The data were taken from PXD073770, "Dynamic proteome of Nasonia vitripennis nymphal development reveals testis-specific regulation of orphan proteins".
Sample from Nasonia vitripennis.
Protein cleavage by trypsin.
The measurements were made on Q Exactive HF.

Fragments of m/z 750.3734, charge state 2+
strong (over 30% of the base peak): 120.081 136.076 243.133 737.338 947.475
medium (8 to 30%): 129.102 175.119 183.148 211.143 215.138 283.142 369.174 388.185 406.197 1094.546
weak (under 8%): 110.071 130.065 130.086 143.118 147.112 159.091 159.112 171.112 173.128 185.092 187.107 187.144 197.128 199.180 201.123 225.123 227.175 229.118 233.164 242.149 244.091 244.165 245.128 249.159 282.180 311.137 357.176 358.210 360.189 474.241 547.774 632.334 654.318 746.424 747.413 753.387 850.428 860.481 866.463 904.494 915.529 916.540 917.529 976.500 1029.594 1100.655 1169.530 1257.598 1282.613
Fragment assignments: 120.081 imm(F), 136.076 imm(Y), 175.119 y1, 183.148 int PL-CO, 211.143 int PL, 215.138 a2, 225.123 b2-H2O, 243.133 b2, 245.128 int FP, 283.142 int YF-CO, 311.137 int YF, 358.210 int FPL, 369.174 y6++, 388.185 b3-H2O, 406.197 b3, 474.241 y8++, 547.774 y9++, 737.338 y6, 850.428 y7, 947.475 y8, 1094.546 y9, 1257.598 y10
Top candidate: ELYFPLPC(+57.02)YAAR (0.99)
PTMs: carbamidomethylation on C8
Calculated monoisotopic mass: 1498.7279 Da
Precursor mass error: +2.9 ppm
Explained intensity: 69%
Bond coverage: 6 of 11
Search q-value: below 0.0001
Neutral mass: 1498.732 Da